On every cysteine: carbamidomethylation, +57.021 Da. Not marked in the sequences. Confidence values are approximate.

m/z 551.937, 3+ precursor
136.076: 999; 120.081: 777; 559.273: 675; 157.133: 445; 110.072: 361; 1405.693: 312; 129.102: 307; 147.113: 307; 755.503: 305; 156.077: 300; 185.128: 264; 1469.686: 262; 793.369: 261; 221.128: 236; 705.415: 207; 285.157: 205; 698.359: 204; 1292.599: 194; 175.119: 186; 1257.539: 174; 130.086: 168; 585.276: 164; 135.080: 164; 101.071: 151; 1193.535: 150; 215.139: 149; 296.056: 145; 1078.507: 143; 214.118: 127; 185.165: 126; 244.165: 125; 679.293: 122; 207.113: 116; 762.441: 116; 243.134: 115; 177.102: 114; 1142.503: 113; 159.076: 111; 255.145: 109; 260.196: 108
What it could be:
1) SVHFNLYSFPEGEK, probability 0.90
Modifications: none; Formula: C77H108N18O23; Monoisotopic mass: 1652.7835 Da; Intensity explained: 44%; From protein: Microtubule-associated protein 1A isoform X1 (map1aa, A0A8M1QUZ1); Organism: Danio rerio; Measured neutral mass: 1652.789 Da
Annotation:
136.076: 999 Y immonium; 120.081: 777 F immonium; 559.273: 675 y5; 157.133: 445 n/a; 110.072: 361 H immonium; 1405.693: 312 n/a; 129.102: 307 y1-18; 147.113: 307 y1; 755.503: 305 n/a; 156.077: 300 n/a; 185.128: 264 n/a; 1469.686: 262 n/a; 793.369: 261 y7; 221.128: 236 n/a; 705.415: 207 n/a; 285.157: 205 n/a; 698.359: 204 b6; 1292.599: 194 n/a; 175.119: 186 n/a; 1257.539: 174 n/a; 130.086: 168 y1-17; 585.276: 164 b5; 135.080: 164 n/a; 101.071: 151 n/a; 1193.535: 150 n/a; 215.139: 149 n/a; 296.056: 145 n/a; 1078.507: 143 n/a; 214.118: 127 n/a; 185.165: 126 n/a; 244.165: 125 n/a; 679.293: 122 n/a; 207.113: 116 n/a; 762.441: 116 n/a; 243.134: 115 n/a; 177.102: 114 n/a; 1142.503: 113 n/a; 159.076: 111 n/a; 255.145: 109 n/a; 260.196: 108 n/a

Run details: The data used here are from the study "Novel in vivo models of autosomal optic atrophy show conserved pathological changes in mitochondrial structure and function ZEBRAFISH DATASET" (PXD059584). The sample was taken from Danio rerio. Sample conditions: material: larval heads. The peptides come from proteins digested with trypsin. The experiment used Q Exactive as its mass spectrometer. Fragment peaks have been charge-reduced to 1+ wherever their charge could be determined.